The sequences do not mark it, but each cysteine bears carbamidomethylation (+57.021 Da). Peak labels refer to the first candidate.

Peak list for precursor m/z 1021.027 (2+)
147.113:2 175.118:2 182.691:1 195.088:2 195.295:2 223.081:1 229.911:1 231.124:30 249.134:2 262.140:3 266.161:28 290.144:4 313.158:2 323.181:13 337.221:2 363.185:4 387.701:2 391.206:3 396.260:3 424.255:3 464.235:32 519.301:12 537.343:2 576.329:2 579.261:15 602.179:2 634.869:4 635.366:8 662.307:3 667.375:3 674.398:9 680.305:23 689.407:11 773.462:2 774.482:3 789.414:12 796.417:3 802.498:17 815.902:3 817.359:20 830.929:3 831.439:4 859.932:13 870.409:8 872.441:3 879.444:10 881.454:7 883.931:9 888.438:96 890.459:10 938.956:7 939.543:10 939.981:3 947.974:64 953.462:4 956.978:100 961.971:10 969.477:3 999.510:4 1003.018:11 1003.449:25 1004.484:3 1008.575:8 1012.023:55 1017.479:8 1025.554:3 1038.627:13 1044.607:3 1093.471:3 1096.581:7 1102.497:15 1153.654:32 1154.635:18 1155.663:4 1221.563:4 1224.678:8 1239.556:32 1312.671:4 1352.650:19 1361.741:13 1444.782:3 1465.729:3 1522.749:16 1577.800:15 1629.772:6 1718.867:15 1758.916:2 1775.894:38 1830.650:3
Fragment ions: 147.113 (y_1), 262.140 (y_2), 363.185 (y_3), 464.235 (y_4), 579.261 (y_5), 680.305 (y_6), 817.359 (y_7), 1003.449 (y_9), 1102.497 (y_10), 1239.556 (y_11), 1352.650 (y_12), 1465.729 (y_13), 1522.749 (y_14), 1718.867 (y_16), 859.932 (y_16²⁺), 1775.894 (y_17), 888.438 (y_17²⁺), 956.978 (y_18²⁺), 266.161 (b_2), 323.181 (b_3), 519.301 (b_5), 576.329 (b_6), 689.407 (b_7), 802.498 (b_8), 939.543 (b_9), 1038.627 (b_10), 1153.654 (b_11), 1224.678 (b_12), 1361.741 (b_13), 1577.800 (b_15), 789.414 (b_15²⁺), 890.459 (b_17²⁺), 947.974 (b_18²⁺), 662.307 (y_6-H2O), 870.409 (y_8-H2O), 1221.563 (y_11-H2O), 879.444 (y_17-H2O²⁺), 249.134 (b_2-NH3), 1444.782 (b_14-H2O), 830.929 (b_16-H2O²⁺), 831.439 (b_16-NH3²⁺), 881.454 (b_17-H2O²⁺), 938.956 (b_18-H2O²⁺), 1012.023 (prec-H2O²⁺), 195.088 (int(HG)), 391.206 (int(HGPV))
First choice: KHGPVGLLHVDAHTDTTDK
Conf.: secure
Competing matches: none in contention
Calculated monoisotopic mass: 2040.0389 Da
Share of listed intensity explained: 80%
Bond coverage: 17 of 18
Species: Homo sapiens
Stretches of unproven order: P4-V5

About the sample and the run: The sample was prepared from Homo sapiens. Experimental condition: run type: fraction series; strain: Hep3B; material: cells; health: hepatocellular carcinoma; method: Q Exactive, data-dependent LC-MS/MS; fraction: fraction 5. Spectra were acquired by HCD fragmentation.